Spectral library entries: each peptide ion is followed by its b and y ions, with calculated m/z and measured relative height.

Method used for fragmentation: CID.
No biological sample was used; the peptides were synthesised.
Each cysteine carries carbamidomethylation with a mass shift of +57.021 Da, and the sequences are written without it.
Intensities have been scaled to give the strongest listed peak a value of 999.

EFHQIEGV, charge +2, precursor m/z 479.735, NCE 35
• 421.196 — 999 b7^2
• 784.362 — 979 b6
• 175.108 — 795 y2
• 655.320 — 489 b5
• 841.384 — 326 b7
• 304.150 — 224 y3
• 392.685 — 82 b6^2
• 414.177 — 82 b3
• 542.236 — 82 b4
• 417.234 — 61 y4
• 545.293 — 41 y5
• 682.352 — 41 y6

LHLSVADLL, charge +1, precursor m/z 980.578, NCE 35
• 849.483 — 999 b8
• 867.493 — 370 y8
• 736.399 — 350 b7
• 621.372 — 110 b6
• 364.234 — 60 b3
• 550.335 — 60 b5
• 730.435 — 40 y7
• 451.266 — 30 b4
• 617.350 — 10 y6

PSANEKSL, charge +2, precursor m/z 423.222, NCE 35
• 331.179 — 999 y6^2
• 627.310 — 959 b6
• 661.352 — 749 y6
• 219.134 — 589 y2
• 748.384 — 549 y7
• 357.674 — 470 b7^2
• 499.215 — 320 b5
• 185.092 — 220 b2
• 347.229 — 200 y3
• 590.314 — 180 y5
• 370.172 — 140 b4
• 132.102 — 90 y1
• 476.271 — 90 y4
• 714.342 — 80 b7
• 314.158 — 70 b6^2
• 374.695 — 70 y7^2
• 256.129 — 50 b3
• 238.639 — 40 y4^2

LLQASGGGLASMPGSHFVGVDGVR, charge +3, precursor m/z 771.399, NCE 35
• 900.446 — 999 y19^2
• 979.481 — 889 y21^2
• 943.963 — 819 y20^2
• 1043.510 — 519 y22^2
• 758.372 — 470 y15^2
• 722.854 — 430 y14^2
• 613.817 — 400 y12^2
• 871.936 — 360 y18^2
• 679.338 — 260 y13^2
• 843.425 — 180 y17^2
• 797.452 — 120 b9
• 513.303 — 110 b5
• 868.489 — 110 b10
• 355.234 — 100 b3
• 814.914 — 100 y16^2
• 955.521 — 80 b11
• 426.271 — 60 b4
• 602.326 — 60 y6
• 627.346 — 60 b7
• 732.867 — 60 b16^2
• 701.394 — 50 y7
• 1069.539 — 50 b23^2
• 1086.561 — 50 b12
• 331.209 — 40 y3
• 570.325 — 40 b6
• 1226.628 — 40 y12
• 493.264 — 30 y9^2
• 684.367 — 30 b8
• 806.401 — 30 b17^2
• 1100.052 — 30 y23^2
• 227.175 — 20 b2
• 545.304 — 20 y5
• 884.446 — 20 b19^2
• 933.980 — 20 b20^2
• 446.236 — 10 y4
• 848.462 — 10 y8
• 855.935 — 10 b18^2
• 985.521 — 10 y9
• 991.494 — 10 b21^2
• 1072.553 — 10 y10